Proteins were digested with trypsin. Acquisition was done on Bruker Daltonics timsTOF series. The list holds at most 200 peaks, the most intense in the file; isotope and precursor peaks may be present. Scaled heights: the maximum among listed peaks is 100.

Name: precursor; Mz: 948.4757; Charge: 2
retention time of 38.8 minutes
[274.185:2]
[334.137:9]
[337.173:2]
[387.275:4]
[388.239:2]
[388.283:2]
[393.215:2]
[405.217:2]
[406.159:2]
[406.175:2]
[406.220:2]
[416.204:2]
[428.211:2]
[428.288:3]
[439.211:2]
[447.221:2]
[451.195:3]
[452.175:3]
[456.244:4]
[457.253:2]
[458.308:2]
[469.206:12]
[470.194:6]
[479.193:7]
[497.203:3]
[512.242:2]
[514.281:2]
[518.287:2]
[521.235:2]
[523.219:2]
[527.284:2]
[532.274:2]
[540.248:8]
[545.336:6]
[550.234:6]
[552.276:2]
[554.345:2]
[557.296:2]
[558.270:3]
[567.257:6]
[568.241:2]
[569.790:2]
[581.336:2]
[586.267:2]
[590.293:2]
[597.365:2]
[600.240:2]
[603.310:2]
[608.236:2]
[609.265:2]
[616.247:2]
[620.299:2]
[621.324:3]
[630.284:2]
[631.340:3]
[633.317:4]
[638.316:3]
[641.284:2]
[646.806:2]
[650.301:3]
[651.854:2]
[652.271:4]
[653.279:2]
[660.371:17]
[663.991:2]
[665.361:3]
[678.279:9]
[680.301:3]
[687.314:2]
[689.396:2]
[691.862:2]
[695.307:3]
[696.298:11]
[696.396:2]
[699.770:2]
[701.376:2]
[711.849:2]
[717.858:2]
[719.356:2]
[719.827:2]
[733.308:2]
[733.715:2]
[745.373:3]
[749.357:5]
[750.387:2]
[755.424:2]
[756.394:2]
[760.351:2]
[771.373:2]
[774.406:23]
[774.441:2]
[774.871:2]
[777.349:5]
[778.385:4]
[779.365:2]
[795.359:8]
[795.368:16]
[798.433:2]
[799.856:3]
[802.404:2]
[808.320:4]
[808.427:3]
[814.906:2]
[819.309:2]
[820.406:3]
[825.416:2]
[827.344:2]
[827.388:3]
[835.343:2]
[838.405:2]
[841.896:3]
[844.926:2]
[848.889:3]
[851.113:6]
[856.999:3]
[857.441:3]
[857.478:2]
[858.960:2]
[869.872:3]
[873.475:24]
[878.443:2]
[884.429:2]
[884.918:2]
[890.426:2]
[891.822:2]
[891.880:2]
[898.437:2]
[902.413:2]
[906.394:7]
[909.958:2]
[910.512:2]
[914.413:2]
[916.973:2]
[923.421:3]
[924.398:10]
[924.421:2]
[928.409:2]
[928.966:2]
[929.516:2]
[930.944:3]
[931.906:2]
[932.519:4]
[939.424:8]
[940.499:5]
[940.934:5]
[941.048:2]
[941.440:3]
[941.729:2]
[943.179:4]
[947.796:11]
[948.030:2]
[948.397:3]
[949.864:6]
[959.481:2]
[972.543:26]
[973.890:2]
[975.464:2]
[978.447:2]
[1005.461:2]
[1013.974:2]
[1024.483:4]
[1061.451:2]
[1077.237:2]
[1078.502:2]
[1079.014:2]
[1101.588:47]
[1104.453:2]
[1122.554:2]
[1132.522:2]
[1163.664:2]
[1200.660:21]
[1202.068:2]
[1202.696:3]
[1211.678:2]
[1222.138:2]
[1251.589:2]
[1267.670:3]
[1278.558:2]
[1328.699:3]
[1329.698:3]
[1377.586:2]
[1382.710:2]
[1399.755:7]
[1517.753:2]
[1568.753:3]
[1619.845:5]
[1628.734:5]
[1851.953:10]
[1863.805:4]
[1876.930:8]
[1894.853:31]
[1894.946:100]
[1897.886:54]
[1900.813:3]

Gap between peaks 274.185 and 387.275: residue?
The spacing of 113.090 matches leucine or isoleucine (L/I), whose residue mass is 113.084.

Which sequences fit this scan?
#1 EFGYAQVEVVNDSALVR, probability 0.99

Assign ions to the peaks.
274.19 [y2], 334.14 [b3], 387.28 [y3], 428.21 [internal AQVE], 456.24 [internal QVEV], 458.31 [y4], 469.21 [a4], 479.19 [b4-H2O], 497.20 [b4], 540.25 [a5], 545.34 [y5], 550.23 [b5-H2O], 568.24 [b5], 660.37 [y6], 678.28 [b6-H2O], 691.86 [y13-NH3 2+], 696.30 [b6], 756.39 [y7-H2O], 774.41 [y7], 777.35 [b7-H2O], 795.37 [b7], 873.48 [y8], 906.39 [b8-H2O], 924.40 [b8], 972.54 [y9], 1005.46 [b9-H2O], 1101.59 [y10], 1122.55 [b10], 1200.66 [y11], 1328.70 [y12], 1329.70 [y12 isotope], 1382.71 [y13-NH3], 1399.76 [y13], 1619.85 [y15]

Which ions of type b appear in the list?
b3, b4, b5, b6, b7, b8 and b10.

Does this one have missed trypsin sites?
Zero.